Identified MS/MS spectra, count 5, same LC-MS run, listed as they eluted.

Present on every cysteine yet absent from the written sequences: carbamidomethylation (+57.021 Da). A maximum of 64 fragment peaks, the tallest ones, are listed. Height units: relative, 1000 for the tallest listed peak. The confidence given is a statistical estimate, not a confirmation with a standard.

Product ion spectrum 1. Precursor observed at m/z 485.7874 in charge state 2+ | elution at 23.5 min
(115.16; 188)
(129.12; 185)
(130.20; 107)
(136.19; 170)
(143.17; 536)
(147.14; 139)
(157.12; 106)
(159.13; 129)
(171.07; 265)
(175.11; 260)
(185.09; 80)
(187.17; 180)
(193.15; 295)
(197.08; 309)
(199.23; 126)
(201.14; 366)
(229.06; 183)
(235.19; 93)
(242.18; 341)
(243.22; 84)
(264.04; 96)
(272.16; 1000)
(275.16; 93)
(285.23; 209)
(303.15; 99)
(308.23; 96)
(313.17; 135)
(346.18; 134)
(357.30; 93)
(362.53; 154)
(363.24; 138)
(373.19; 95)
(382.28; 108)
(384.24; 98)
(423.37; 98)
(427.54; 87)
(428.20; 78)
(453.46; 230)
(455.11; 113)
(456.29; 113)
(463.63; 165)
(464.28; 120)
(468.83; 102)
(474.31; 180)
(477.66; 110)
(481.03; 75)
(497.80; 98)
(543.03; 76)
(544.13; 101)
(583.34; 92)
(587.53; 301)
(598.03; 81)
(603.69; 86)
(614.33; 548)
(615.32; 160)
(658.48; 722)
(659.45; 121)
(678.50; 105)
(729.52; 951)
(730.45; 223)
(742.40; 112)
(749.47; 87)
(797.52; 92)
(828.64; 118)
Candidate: AAVAAIQAGAK
Match confidence: 0.99
Modified residues: none; Formula: C42H75N13O13; Observed mass: 969.560 Da
Assigned peaks:
(115.16; 188) <a2>
(129.12; 185) <n/a>
(130.20; 107) <n/a>
(136.19; 170) <n/a>
(143.17; 536) <b2>
(147.14; 139) <y1>
(157.12; 106) <n/a>
(159.13; 129) <n/a>
(171.07; 265) <n/a>
(175.11; 260) <n/a>
(185.09; 80) <n/a>
(187.17; 180) <n/a>
(193.15; 295) <n/a>
(197.08; 309) <n/a>
(199.23; 126) <n/a>
(201.14; 366) <n/a>
(229.06; 183) <n/a>
(235.19; 93) <n/a>
(242.18; 341) <b3>
(243.22; 84) <n/a>
(264.04; 96) <n/a>
(272.16; 1000) <n/a>
(275.16; 93) <y3>
(285.23; 209) <a4>
(303.15; 99) <n/a>
(308.23; 96) <n/a>
(313.17; 135) <b4>
(346.18; 134) <y4>
(357.30; 93) <n/a>
(362.53; 154) <n/a>
(363.24; 138) <n/a>
(373.19; 95) <n/a>
(382.28; 108) <n/a>
(384.24; 98) <b5>
(423.37; 98) <n/a>
(427.54; 87) <n/a>
(428.20; 78) <n/a>
(453.46; 230) <n/a>
(455.11; 113) <n/a>
(456.29; 113) <n/a>
(463.63; 165) <n/a>
(464.28; 120) <n/a>
(468.83; 102) <n/a>
(474.31; 180) <y5>
(477.66; 110) <n/a>
(481.03; 75) <n/a>
(497.80; 98) <n/a>
(543.03; 76) <n/a>
(544.13; 101) <n/a>
(583.34; 92) <n/a>
(587.53; 301) <y6>
(598.03; 81) <n/a>
(603.69; 86) <n/a>
(614.33; 548) <n/a>
(615.32; 160) <n/a>
(658.48; 722) <y7>
(659.45; 121) <y7 isotope>
(678.50; 105) <b8-H2O>
(729.52; 951) <y8>
(730.45; 223) <y8 isotope>
(742.40; 112) <n/a>
(749.47; 87) <n/a>
(797.52; 92) <n/a>
(828.64; 118) <y9>

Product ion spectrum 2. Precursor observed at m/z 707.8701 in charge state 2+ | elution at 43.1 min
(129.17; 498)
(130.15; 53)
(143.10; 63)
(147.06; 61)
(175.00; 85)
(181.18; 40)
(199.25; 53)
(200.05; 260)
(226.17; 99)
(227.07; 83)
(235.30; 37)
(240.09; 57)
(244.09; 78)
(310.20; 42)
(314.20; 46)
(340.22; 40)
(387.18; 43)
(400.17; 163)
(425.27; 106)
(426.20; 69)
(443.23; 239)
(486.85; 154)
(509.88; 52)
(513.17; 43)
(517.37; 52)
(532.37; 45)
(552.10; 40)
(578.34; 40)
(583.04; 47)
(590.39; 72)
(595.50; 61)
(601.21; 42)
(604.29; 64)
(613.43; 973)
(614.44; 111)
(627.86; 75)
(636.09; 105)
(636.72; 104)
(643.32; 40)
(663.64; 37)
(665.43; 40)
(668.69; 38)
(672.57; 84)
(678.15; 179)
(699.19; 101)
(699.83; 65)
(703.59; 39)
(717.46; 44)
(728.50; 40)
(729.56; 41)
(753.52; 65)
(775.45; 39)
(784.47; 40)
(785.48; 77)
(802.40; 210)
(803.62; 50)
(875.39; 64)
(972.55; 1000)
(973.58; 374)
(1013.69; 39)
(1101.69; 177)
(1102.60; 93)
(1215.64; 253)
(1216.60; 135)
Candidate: AKNEPFDPELVR
Match confidence: 0.99
Modified residues: none; Formula: C63H99N17O20; Taxon: Methylorubrum extorquens; Observed mass: 1413.726 Da
Assigned peaks:
(129.17; 498) <n/a>
(130.15; 53) <n/a>
(143.10; 63) <n/a>
(147.06; 61) <n/a>
(175.00; 85) <y1>
(181.18; 40) <n/a>
(199.25; 53) <n/a>
(200.05; 260) <b2>
(226.17; 99) <n/a>
(227.07; 83) <n/a>
(235.30; 37) <n/a>
(240.09; 57) <n/a>
(244.09; 78) <n/a>
(310.20; 42) <n/a>
(314.20; 46) <b3>
(340.22; 40) <n/a>
(387.18; 43) <y3>
(400.17; 163) <n/a>
(425.27; 106) <b4-H2O>
(426.20; 69) <n/a>
(443.23; 239) <b4>
(486.85; 154) <y8^2+>
(509.88; 52) <n/a>
(513.17; 43) <n/a>
(517.37; 52) <n/a>
(532.37; 45) <n/a>
(552.10; 40) <n/a>
(578.34; 40) <n/a>
(583.04; 47) <n/a>
(590.39; 72) <n/a>
(595.50; 61) <n/a>
(601.21; 42) <n/a>
(604.29; 64) <n/a>
(613.43; 973) <y5>
(614.44; 111) <y5 isotope>
(627.86; 75) <n/a>
(636.09; 105) <n/a>
(636.72; 104) <n/a>
(643.32; 40) <n/a>
(663.64; 37) <n/a>
(665.43; 40) <n/a>
(668.69; 38) <n/a>
(672.57; 84) <y11^2+>
(678.15; 179) <n/a>
(699.19; 101) <parent-H2O^2+>
(699.83; 65) <n/a>
(703.59; 39) <n/a>
(717.46; 44) <n/a>
(728.50; 40) <y6>
(729.56; 41) <n/a>
(753.52; 65) <n/a>
(775.45; 39) <n/a>
(784.47; 40) <b7-H2O>
(785.48; 77) <b7-NH3>
(802.40; 210) <b7>
(803.62; 50) <n/a>
(875.39; 64) <y7>
(972.55; 1000) <y8>
(973.58; 374) <y8 isotope>
(1013.69; 39) <n/a>
(1101.69; 177) <y9>
(1102.60; 93) <y9 isotope>
(1215.64; 253) <y10>
(1216.60; 135) <y10 isotope>

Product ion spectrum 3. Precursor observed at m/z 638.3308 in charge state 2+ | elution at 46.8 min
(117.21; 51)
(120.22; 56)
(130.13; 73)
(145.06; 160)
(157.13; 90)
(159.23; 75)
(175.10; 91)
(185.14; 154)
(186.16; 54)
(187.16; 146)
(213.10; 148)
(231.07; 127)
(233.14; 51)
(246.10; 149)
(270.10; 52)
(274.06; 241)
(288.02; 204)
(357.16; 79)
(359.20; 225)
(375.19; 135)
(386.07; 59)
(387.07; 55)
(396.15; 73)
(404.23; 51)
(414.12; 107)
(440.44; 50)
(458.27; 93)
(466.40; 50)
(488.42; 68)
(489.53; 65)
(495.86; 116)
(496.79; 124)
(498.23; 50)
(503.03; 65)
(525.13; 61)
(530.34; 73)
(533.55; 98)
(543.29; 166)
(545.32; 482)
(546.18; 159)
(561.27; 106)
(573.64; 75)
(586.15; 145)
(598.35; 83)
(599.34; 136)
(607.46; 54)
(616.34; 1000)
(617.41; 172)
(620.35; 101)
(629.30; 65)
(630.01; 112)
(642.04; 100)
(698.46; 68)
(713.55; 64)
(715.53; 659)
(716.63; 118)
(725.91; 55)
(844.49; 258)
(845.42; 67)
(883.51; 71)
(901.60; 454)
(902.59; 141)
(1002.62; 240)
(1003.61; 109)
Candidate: SGETGEVASVLAR
Match confidence: 0.99
Modified residues: none; Formula: C52H90N16O21; Taxon: Methylorubrum extorquens; Observed mass: 1274.647 Da
Assigned peaks:
(117.21; 51) <a2>
(120.22; 56) <n/a>
(130.13; 73) <n/a>
(145.06; 160) <b2>
(157.13; 90) <y1-H2O>
(159.23; 75) <n/a>
(175.10; 91) <y1>
(185.14; 154) <n/a>
(186.16; 54) <n/a>
(187.16; 146) <n/a>
(213.10; 148) <n/a>
(231.07; 127) <n/a>
(233.14; 51) <n/a>
(246.10; 149) <a3 or y2>
(270.10; 52) <n/a>
(274.06; 241) <b3>
(288.02; 204) <n/a>
(357.16; 79) <b4-H2O>
(359.20; 225) <y3>
(375.19; 135) <b4>
(386.07; 59) <n/a>
(387.07; 55) <n/a>
(396.15; 73) <n/a>
(404.23; 51) <a5>
(414.12; 107) <b5-H2O>
(440.44; 50) <n/a>
(458.27; 93) <y4>
(466.40; 50) <n/a>
(488.42; 68) <n/a>
(489.53; 65) <n/a>
(495.86; 116) <n/a>
(496.79; 124) <n/a>
(498.23; 50) <n/a>
(503.03; 65) <n/a>
(525.13; 61) <n/a>
(530.34; 73) <n/a>
(533.55; 98) <n/a>
(543.29; 166) <b6-H2O>
(545.32; 482) <y5>
(546.18; 159) <y5 isotope>
(561.27; 106) <b6>
(573.64; 75) <n/a>
(586.15; 145) <n/a>
(598.35; 83) <y6-H2O>
(599.34; 136) <y6-NH3>
(607.46; 54) <n/a>
(616.34; 1000) <y6>
(617.41; 172) <y6 isotope>
(620.35; 101) <n/a>
(629.30; 65) <parent-H2O^2+>
(630.01; 112) <n/a>
(642.04; 100) <n/a>
(698.46; 68) <y7-NH3>
(713.55; 64) <n/a>
(715.53; 659) <y7>
(716.63; 118) <y7 isotope>
(725.91; 55) <n/a>
(844.49; 258) <y8>
(845.42; 67) <y8 isotope>
(883.51; 71) <y9-H2O>
(901.60; 454) <y9>
(902.59; 141) <y9 isotope>
(1002.62; 240) <y10>
(1003.61; 109) <y10 isotope>

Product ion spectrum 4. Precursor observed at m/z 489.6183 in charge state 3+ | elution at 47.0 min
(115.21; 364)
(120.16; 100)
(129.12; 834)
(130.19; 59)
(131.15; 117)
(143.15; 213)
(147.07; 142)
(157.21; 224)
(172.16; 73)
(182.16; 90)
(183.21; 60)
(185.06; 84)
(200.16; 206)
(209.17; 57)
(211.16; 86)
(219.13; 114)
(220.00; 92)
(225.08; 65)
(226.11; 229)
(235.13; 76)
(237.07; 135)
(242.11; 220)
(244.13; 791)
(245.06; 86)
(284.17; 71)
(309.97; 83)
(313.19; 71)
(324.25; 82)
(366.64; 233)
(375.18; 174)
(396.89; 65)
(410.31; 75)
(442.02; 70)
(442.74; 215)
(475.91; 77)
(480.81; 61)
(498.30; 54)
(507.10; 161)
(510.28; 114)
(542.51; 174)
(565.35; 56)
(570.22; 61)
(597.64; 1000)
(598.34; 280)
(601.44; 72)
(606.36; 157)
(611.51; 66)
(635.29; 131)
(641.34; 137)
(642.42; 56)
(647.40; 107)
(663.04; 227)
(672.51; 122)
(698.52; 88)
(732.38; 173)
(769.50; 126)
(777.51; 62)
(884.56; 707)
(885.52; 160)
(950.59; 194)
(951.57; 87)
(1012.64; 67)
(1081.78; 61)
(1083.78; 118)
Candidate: AAIQAKPDAILMPK
Match confidence: 0.99
Modified residues: none; Formula: C66H115N17O18S; Taxon: Methylorubrum extorquens; Observed mass: 1465.833 Da
Assigned peaks:
(115.21; 364) <a2>
(120.16; 100) <n/a>
(129.12; 834) <y1-H2O>
(130.19; 59) <n/a>
(131.15; 117) <n/a>
(143.15; 213) <b2>
(147.07; 142) <y1>
(157.21; 224) <n/a>
(172.16; 73) <n/a>
(182.16; 90) <n/a>
(183.21; 60) <n/a>
(185.06; 84) <n/a>
(200.16; 206) <n/a>
(209.17; 57) <n/a>
(211.16; 86) <n/a>
(219.13; 114) <n/a>
(220.00; 92) <n/a>
(225.08; 65) <n/a>
(226.11; 229) <y2-H2O>
(235.13; 76) <n/a>
(237.07; 135) <n/a>
(242.11; 220) <n/a>
(244.13; 791) <y2>
(245.06; 86) <n/a>
(284.17; 71) <n/a>
(309.97; 83) <n/a>
(313.19; 71) <n/a>
(324.25; 82) <n/a>
(366.64; 233) <n/a>
(375.18; 174) <y3>
(396.89; 65) <n/a>
(410.31; 75) <n/a>
(442.02; 70) <n/a>
(442.74; 215) <y8^2+>
(475.91; 77) <n/a>
(480.81; 61) <n/a>
(498.30; 54) <n/a>
(507.10; 161) <y9^2+>
(510.28; 114) <n/a>
(542.51; 174) <y10^2+>
(565.35; 56) <b6-H2O>
(570.22; 61) <n/a>
(597.64; 1000) <n/a>
(598.34; 280) <n/a>
(601.44; 72) <y5>
(606.36; 157) <y11^2+>
(611.51; 66) <n/a>
(635.29; 131) <n/a>
(641.34; 137) <n/a>
(642.42; 56) <n/a>
(647.40; 107) <n/a>
(663.04; 227) <y12^2+>
(672.51; 122) <y6>
(698.52; 88) <y13^2+>
(732.38; 173) <n/a>
(769.50; 126) <n/a>
(777.51; 62) <n/a>
(884.56; 707) <y8>
(885.52; 160) <y8 isotope>
(950.59; 194) <n/a>
(951.57; 87) <n/a>
(1012.64; 67) <y9>
(1081.78; 61) <n/a>
(1083.78; 118) <n/a>

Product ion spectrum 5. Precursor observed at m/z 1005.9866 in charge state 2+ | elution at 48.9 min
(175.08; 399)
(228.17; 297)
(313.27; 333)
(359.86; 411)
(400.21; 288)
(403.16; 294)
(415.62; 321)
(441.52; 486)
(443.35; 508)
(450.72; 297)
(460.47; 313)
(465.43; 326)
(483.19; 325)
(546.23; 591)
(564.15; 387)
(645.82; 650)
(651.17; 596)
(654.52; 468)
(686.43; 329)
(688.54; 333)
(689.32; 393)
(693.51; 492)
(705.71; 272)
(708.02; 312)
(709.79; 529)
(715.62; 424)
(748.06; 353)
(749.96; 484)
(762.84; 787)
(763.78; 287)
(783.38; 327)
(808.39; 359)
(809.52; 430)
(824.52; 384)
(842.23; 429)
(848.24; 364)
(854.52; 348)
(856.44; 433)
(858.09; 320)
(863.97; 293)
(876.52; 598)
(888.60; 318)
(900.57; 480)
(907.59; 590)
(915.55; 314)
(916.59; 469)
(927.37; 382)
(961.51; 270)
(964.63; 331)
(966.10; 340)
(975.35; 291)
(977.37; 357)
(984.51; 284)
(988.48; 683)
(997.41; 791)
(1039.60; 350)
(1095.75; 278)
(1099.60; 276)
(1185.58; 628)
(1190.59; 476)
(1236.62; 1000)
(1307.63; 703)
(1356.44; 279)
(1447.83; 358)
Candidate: SDTFIEKESSINEQIDR
Match confidence: 0.90
Modified residues: none; Formula: C84H135N23O34; Taxon: Methylorubrum extorquens; Observed mass: 2009.959 Da
Assigned peaks:
(175.08; 399) <y1 or a2>
(228.17; 297) <n/a>
(313.27; 333) <n/a>
(359.86; 411) <n/a>
(400.21; 288) <n/a>
(403.16; 294) <y3>
(415.62; 321) <n/a>
(441.52; 486) <n/a>
(443.35; 508) <n/a>
(450.72; 297) <n/a>
(460.47; 313) <n/a>
(465.43; 326) <n/a>
(483.19; 325) <n/a>
(546.23; 591) <b5-H2O>
(564.15; 387) <b5>
(645.82; 650) <n/a>
(651.17; 596) <n/a>
(654.52; 468) <n/a>
(686.43; 329) <n/a>
(688.54; 333) <n/a>
(689.32; 393) <n/a>
(693.51; 492) <b6>
(705.71; 272) <n/a>
(708.02; 312) <n/a>
(709.79; 529) <n/a>
(715.62; 424) <n/a>
(748.06; 353) <n/a>
(749.96; 484) <n/a>
(762.84; 787) <n/a>
(763.78; 287) <n/a>
(783.38; 327) <n/a>
(808.39; 359) <n/a>
(809.52; 430) <n/a>
(824.52; 384) <n/a>
(842.23; 429) <n/a>
(848.24; 364) <n/a>
(854.52; 348) <y14^2+>
(856.44; 433) <n/a>
(858.09; 320) <n/a>
(863.97; 293) <n/a>
(876.52; 598) <n/a>
(888.60; 318) <n/a>
(900.57; 480) <n/a>
(907.59; 590) <n/a>
(915.55; 314) <n/a>
(916.59; 469) <n/a>
(927.37; 382) <n/a>
(961.51; 270) <n/a>
(964.63; 331) <n/a>
(966.10; 340) <n/a>
(975.35; 291) <n/a>
(977.37; 357) <n/a>
(984.51; 284) <n/a>
(988.48; 683) <n/a>
(997.41; 791) <parent-H2O^2+>
(1039.60; 350) <n/a>
(1095.75; 278) <n/a>
(1099.60; 276) <n/a>
(1185.58; 628) <n/a>
(1190.59; 476) <y10>
(1236.62; 1000) <n/a>
(1307.63; 703) <n/a>
(1356.44; 279) <n/a>
(1447.83; 358) <y12>

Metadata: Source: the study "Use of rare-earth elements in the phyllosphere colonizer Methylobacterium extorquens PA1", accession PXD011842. The sample analysed here came from Methylorubrum extorquens PA1. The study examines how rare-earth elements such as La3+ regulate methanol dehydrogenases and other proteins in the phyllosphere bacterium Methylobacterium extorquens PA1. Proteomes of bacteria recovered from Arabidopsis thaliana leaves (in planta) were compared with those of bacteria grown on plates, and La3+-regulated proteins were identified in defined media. Proteins were digested with trypsin. MS/MS on Orbitrap Fusion, fragmentation by HCD. Fragment masses are of low resolution, good to about 0.5 m/z.